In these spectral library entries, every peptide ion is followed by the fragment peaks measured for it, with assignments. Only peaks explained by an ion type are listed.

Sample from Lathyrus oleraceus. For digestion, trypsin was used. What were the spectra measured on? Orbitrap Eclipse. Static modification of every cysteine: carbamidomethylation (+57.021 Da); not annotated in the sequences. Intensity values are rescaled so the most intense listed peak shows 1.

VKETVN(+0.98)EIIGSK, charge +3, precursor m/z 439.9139
102.055 = 0.17 "immonium E"
129.102 = 0.84 "y1-H2O"
130.086 = 0.26 "y1-NH3"
147.113 = 0.32 "y1"
199.180 = 0.18 "internal II-CO"
216.134 = 0.08 "y2-H2O"
217.082 = 0.14 "internal N(+0.98)E-CO"
227.175 = 0.07 "internal II"
228.171 = 0.11 "b2"
234.145 = 0.24 "y2"
245.077 = 0.24 "internal N(+0.98)E"
273.157 = 0.07 "y3-H2O"
291.167 = 1.00 "y3"
357.214 = 0.09 "b3"
358.161 = 0.13 "internal N(+0.98)EI"
404.251 = 0.88 "y4"
430.266 = 0.09 "a4"
458.263 = 0.22 "b4"
517.336 = 0.53 "y5"
609.826 = 0.08 "y11²⁺"
628.368 = 0.10 "y6-H2O"
646.378 = 0.20 "y6"
672.361 = 0.10 "b6"
761.404 = 0.46 "y7"
801.394 = 0.12 "b7"
914.475 = 0.07 "b8"
Estimated confidence: 99%

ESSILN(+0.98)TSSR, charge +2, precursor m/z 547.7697
84.044 = 0.07 "immonium E-H2O"
86.096 = 0.32 "immonium L/I"
102.055 = 0.05 "a1"
173.128 = 0.15 "internal SI-CO"
175.118 = 0.07 "y1"
189.087 = 0.07 "a2"
199.071 = 0.08 "b2-H2O"
201.123 = 0.06 "internal SI"
217.081 = 0.04 "b2"
262.151 = 0.02 "y2"
286.103 = 0.22 "b3-H2O"
304.115 = 0.07 "b3"
339.677 = 0.03 "y6²⁺"
349.183 = 0.10 "y3"
389.203 = 0.05 "a4"
399.188 = 0.18 "b4-H2O"
417.201 = 0.04 "b4"
450.231 = 0.43 "y4"
512.272 = 0.02 "b5-H2O"
565.259 = 0.95 "y5"
660.325 = 0.05 "y6-H2O"
678.343 = 1.00 "y6"
791.428 = 0.13 "y7"
878.457 = 0.19 "y8"
965.499 = 0.02 "y9"
Estimated confidence: 99%

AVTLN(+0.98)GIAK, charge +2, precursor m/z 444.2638
84.081 = 0.05 "immonium K-NH3"
86.096 = 0.11 "immonium L/I"
129.102 = 0.10 "y1-H2O"
130.086 = 0.05 "y1-NH3"
143.118 = 1.00 "a2"
147.113 = 0.09 "y1"
171.113 = 0.18 "b2"
187.144 = 0.19 "internal TL-CO"
197.129 = 0.02 "internal TL-H2O"
200.139 = 0.03 "y2-H2O"
201.124 = 0.03 "y2-NH3"
215.140 = 0.06 "internal TL"
218.150 = 0.22 "y2"
254.151 = 0.04 "b3-H2O"
272.161 = 0.04 "b3"
286.140 = 0.08 "internal LN(+0.98)G"
330.166 = 0.03 "internal TLN(+0.98)"
331.235 = 0.03 "y3"
357.177 = 0.04 "internal N(+0.98)GIA"
371.230 = 0.02 "y4-NH3"
387.189 = 0.14 "internal TLN(+0.98)G"
388.256 = 0.21 "y4"
399.738 = 0.04 "y8-H2O²⁺"
435.260 = 0.04 "parent-H2O²⁺"
472.277 = 0.11 "a5"
482.261 = 0.06 "b5-H2O"
500.272 = 0.04 "b5"
503.283 = 0.29 "y5"
616.367 = 0.18 "y6"
699.404 = 0.04 "y7-H2O"
717.414 = 0.71 "y7"
816.484 = 0.02 "y8"
Estimated confidence: 99%

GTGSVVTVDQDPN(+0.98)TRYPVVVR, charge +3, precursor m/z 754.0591
131.081 = 0.03 "a2"
141.066 = 0.02 "b2-H2O"
159.076 = 0.03 "b2"
173.128 = 0.02 "internal VT-CO"
175.119 = 0.06 "y1"
198.087 = 0.04 "b3-H2O"
201.123 = 0.02 "internal VT"
285.119 = 0.07 "b4-H2O"
303.130 = 0.04 "b4"
359.120 = 0.02 "internal DQD"
374.203 = 0.04 "a5"
384.188 = 0.13 "b5-H2O"
402.199 = 0.04 "b5"
483.257 = 0.06 "b6-H2O"
495.299 = 0.79 "y8²⁺"
552.812 = 0.04 "y9²⁺"
569.378 = 0.03 "y5"
584.306 = 0.03 "b7-H2O"
592.332 = 0.02 "y10-H2O²⁺"
592.827 = 0.04 "y10-NH3²⁺"
601.339 = 1.00 "y10²⁺"
683.370 = 0.02 "b8-H2O"
714.376 = 0.03 "y12-NH3²⁺"
722.884 = 0.16 "y12²⁺"
732.439 = 0.02 "y6"
780.397 = 0.19 "y13²⁺"
829.930 = 0.15 "y14²⁺"
871.946 = 0.02 "y15-NH3²⁺"
880.455 = 0.61 "y15²⁺"
920.984 = 0.02 "y16-H2O²⁺"
929.990 = 0.58 "y16²⁺"
979.523 = 0.10 "y17²⁺"
989.589 = 0.12 "y8"
1023.037 = 0.03 "y18²⁺"
1051.550 = 0.06 "y19²⁺"
1184.647 = 0.03 "y10-NH3"
1201.672 = 0.03 "y10"
Estimated confidence: 99%